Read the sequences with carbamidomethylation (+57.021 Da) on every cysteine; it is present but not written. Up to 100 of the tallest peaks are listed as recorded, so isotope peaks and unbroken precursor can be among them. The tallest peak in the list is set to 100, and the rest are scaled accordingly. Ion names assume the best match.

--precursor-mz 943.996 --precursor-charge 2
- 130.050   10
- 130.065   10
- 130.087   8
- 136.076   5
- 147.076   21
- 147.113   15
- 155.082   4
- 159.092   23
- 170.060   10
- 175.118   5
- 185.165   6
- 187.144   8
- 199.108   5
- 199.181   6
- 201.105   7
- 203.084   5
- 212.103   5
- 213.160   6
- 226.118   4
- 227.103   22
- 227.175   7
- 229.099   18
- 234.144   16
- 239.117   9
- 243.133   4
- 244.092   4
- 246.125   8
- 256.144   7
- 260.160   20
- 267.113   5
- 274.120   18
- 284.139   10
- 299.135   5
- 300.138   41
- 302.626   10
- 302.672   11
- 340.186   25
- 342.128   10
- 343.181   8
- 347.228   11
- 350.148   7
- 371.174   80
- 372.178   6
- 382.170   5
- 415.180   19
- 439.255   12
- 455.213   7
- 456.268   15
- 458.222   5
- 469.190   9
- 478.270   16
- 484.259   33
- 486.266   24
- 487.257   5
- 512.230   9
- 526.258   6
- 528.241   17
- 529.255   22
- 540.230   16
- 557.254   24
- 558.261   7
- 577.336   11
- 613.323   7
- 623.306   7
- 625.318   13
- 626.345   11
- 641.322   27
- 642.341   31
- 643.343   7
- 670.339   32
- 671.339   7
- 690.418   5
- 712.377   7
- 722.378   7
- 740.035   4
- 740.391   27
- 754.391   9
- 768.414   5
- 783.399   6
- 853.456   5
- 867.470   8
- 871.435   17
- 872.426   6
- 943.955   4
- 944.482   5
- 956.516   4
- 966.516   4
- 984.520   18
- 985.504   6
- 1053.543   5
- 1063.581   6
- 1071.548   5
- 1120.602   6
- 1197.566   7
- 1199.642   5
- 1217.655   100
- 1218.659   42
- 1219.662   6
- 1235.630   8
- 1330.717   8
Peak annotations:
130.087,y1-NH3
147.113,y1
159.092,immonium W
212.103,int(PGG)
234.144,y2
256.144,a2
274.120,int(MAA)
284.139,b2
299.135,int(PGGS)
300.138,int(PMA)
347.228,y3
371.174,int(PMAA)
372.178,int(PMAA) M+1
415.180,b3
478.270,y4
484.259,int(PMAAI)
528.241,int(PGGSTQ)
529.255,a5
557.254,b5
558.261,b5 M+1
577.336,y5
642.341,a6
643.343,a6 M+1
670.339,b6
671.339,b6 M+1
690.418,y6
1063.581,y10
1120.602,y11
1197.566,b12
1199.642,y12-H2O
1217.655,y12
1218.659,y12 M+1
1219.662,y12 M+2
Interpretation: WPMAAIPGGSTQLVMLSK
Probability correct: 99%
Calculated monoisotopic mass: 1885.9794 Da; Matched intensity: 51%; Bonds covered: 12 of 17; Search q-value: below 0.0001; Protein match: Microtubule associated protein 1S (EmuJ_000346700, A0A068XZZ3); Location: 178-195; Precursor neutral mass: 1885.977 Da; Residues the ladder does not order: W1-P2, G9-Q12

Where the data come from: Sample species: Echinococcus multilocularis. Experimental condition: material: metacestode vesicle tissue; method: nanoLC C18, Q Exactive, data-dependent label-free. Peptides were generated by digestion with trypsin. Fragmentation method: HCD.